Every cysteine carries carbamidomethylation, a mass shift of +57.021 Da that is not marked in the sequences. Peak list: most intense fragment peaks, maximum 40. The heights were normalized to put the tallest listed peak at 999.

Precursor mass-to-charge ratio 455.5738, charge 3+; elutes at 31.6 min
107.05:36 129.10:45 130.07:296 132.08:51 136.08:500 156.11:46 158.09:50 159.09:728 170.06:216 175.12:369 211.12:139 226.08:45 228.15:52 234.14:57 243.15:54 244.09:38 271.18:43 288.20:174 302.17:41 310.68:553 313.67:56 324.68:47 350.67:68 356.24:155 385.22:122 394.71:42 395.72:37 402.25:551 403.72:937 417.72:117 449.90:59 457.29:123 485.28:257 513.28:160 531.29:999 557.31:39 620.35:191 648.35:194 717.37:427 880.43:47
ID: ARKEYWENLR
Match confidence: 99%
Mods: none | Theoretical neutral mass: 1363.6997 Da | Precursor error: -0.1 ppm | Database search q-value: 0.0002 | Source protein: Betaine--homocysteine S-methyltransferase 1 (BHMT, Q93088) | Precursor neutral mass: 1363.700 Da
Matched peaks: y1 (175.12), y2 (288.20), y3 (402.25), y4 (531.29), y5 (717.37), y6 (880.43), b2 (228.15), b3 (356.24), b4 (485.28), b4++ (243.15), b5 (648.35), b5++ (324.68), b6++ (417.72), y1-NH3 (158.09), y2-NH3 (271.18), y3-NH3 (385.22), y4-H2O (513.28), y5-NH3++ (350.67), b2-NH3 (211.12), b4-H2O++ (234.14), a4 (457.29), a5 (620.35), parent-NH3+++ (449.90), internal EN-H2O (226.08), internal EN (244.09), Imm-Y (136.08), Imm-W (159.09)

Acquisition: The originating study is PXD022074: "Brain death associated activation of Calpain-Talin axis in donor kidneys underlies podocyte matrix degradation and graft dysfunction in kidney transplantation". Species: Homo sapiens. Recorded for this sample: run type: fraction series; material: kidney cortex biopsy, pooled; fraction: gel slice 14. Digest: trypsin. Mass spectrometer: Q Exactive HF.